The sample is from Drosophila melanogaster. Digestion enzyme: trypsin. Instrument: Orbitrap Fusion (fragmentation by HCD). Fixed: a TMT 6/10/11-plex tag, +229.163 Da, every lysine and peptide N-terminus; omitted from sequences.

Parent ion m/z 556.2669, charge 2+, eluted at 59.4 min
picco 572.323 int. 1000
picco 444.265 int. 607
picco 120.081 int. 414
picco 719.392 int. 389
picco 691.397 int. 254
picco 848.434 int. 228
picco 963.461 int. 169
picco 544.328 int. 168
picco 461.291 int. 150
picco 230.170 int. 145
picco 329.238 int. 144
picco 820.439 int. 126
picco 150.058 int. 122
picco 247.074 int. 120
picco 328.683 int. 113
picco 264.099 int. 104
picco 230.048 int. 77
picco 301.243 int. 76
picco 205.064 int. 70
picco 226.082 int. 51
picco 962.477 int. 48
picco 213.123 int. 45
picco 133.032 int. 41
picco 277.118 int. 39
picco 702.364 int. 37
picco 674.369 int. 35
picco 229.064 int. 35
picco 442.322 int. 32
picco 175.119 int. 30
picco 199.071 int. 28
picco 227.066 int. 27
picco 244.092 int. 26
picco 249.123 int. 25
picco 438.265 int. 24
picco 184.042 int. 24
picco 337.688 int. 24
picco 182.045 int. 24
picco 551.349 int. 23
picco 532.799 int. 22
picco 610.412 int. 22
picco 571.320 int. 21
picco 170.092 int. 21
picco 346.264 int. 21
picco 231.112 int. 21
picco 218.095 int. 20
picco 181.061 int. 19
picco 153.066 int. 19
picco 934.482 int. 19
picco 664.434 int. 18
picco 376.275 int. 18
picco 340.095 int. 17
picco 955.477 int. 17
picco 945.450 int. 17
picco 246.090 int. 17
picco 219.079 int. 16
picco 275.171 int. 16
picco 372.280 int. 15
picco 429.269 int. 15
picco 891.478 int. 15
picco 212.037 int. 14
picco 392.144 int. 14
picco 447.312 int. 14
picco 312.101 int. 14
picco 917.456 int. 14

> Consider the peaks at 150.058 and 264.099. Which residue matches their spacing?
The difference is 114.041, which corresponds to asparagine (N), residue mass 114.043.

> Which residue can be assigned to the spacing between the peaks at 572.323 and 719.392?
The gap comes to 147.069. The residue that fits is phenylalanine (F), residue mass 147.068.

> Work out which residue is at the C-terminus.
M, that is, methionine.

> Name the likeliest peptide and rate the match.
VDQFENM
Confidence: good, 95%

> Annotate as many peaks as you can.
imm F (120.081), y1 (150.058), whole tag (230.170), int. DQ (244.092), y2-H2O (246.090), y2-NH3 (247.074), int. FE-CO (249.123), y2 (264.099), int. FE (277.118), a1 (301.243), b1 (329.238), b2 (444.265), a3 (544.328), b3 (572.323), a4 (691.397), b4-NH3 (702.364), b4 (719.392), a5 (820.439), b5 (848.434), a6 (934.482), b6-NH3 (945.450), b6 (962.477)

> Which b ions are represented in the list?
b1, b2, b3, b4, b5 and b6.

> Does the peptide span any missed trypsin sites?
Zero missed sites.